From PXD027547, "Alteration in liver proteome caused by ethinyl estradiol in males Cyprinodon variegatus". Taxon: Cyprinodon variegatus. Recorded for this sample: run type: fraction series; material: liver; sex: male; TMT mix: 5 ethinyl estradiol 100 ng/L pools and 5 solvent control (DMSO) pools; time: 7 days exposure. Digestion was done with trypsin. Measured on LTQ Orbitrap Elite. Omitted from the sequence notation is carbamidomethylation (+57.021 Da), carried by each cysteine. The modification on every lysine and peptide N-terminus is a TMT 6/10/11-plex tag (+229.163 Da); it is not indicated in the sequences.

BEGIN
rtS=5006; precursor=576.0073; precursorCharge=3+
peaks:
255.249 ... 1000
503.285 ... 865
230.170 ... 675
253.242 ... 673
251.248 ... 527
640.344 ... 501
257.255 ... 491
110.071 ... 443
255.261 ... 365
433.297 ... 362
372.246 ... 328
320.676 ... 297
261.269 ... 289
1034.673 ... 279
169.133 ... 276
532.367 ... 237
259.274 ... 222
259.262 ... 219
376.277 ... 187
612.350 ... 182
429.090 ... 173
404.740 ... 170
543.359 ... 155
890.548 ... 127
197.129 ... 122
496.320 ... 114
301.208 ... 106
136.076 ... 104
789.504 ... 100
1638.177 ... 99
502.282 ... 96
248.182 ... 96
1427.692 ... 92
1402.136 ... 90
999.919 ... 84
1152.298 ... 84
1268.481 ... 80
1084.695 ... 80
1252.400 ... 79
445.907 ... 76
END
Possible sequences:
1. AAMHPVTSGLVGK, secure, 99%
Chemical formula: C71[13C]8H134N18[15N]2O20S | Monoisotopic mass: 1725.0013 Da | Error: -0.7 ppm | Bond coverage: 9 of 12 | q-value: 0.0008 | From protein: Leukotriene A(4) hydrolase (A0A3Q2DFS8) | Measured neutral mass: 1725.000 Da
Marked peaks: 503.285 b3; 230.170 intact tag; 640.344 b4; 110.071 immonium H; 433.297 y2; 372.246 b2; 320.676 b4²⁺; 532.367 y3; 376.277 y1; 612.350 a4; 890.548 y7; 301.208 b1; 789.504 y6